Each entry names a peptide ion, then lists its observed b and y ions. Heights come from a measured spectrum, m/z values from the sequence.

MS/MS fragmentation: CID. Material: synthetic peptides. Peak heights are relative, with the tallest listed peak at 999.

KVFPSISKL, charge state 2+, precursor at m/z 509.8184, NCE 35
228.17 : 116 b2
230.66 : 10 y4++
236.65 : 8 b4++
260.20 : 87 y2
274.18 : 3 y5++
280.17 : 43 b5++
322.70 : 26 y6++
347.23 : 384 y3
375.24 : 363 b3
380.22 : 45 b7++
396.24 : 134 y7++
444.27 : 704 b8++
445.77 : 50 y8++
460.31 : 88 y4
472.29 : 64 b4
547.34 : 39 y5
559.32 : 46 b5
644.40 : 999 y6
672.41 : 456 b6
759.44 : 294 b7
791.47 : 930 y7
887.53 : 230 b8
890.53 : 492 y8

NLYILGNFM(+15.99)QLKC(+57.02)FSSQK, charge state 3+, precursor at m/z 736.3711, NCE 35
225.12 : 1 y4++
228.13 : 36 b2
275.17 : 2 y2
362.20 : 4 y3
378.67 : 1 y6++
391.20 : 208 b3
442.72 : 12 y7++
449.24 : 5 y4
499.26 : 6 y8++
504.28 : 102 b4
563.29 : 14 y9++
596.30 : 2 y5
617.37 : 98 b5
636.81 : 7 y10++
674.39 : 16 b6
710.34 : 21 y11++
726.39 : 4 b12++
756.33 : 5 y6
767.36 : 65 y12++
788.43 : 8 b7
795.87 : 589 y13++
852.42 : 494 y14++
884.43 : 12 y7
908.96 : 615 y15++
923.45 : 11 b15++
935.50 : 1 b8
966.97 : 2 b16++
990.49 : 999 y16++
997.51 : 1 y8
1031.00 : 5 b17++
1047.03 : 2 y17++
1082.53 : 3 b9
1125.57 : 1 y9
1210.59 : 2 b10
1272.61 : 1 y10
1323.68 : 2 b11
1419.68 : 1 y11

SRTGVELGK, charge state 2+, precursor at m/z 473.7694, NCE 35
147.11 : 90 y1
204.13 : 294 y2
244.14 : 50 b2
251.14 : 4 b5++
273.17 : 3 y5++
301.68 : 17 y6++
315.66 : 14 b6++
317.22 : 524 y3
345.19 : 25 b3
352.20 : 8 y7++
372.21 : 19 b7++
400.72 : 21 b8++
402.21 : 27 b4
430.25 : 26 y8++
446.26 : 347 y4
501.28 : 141 b5
545.33 : 16 y5
602.35 : 114 y6
630.32 : 999 b6
703.40 : 148 y7
743.40 : 490 b7
800.43 : 458 b8
859.50 : 1 y8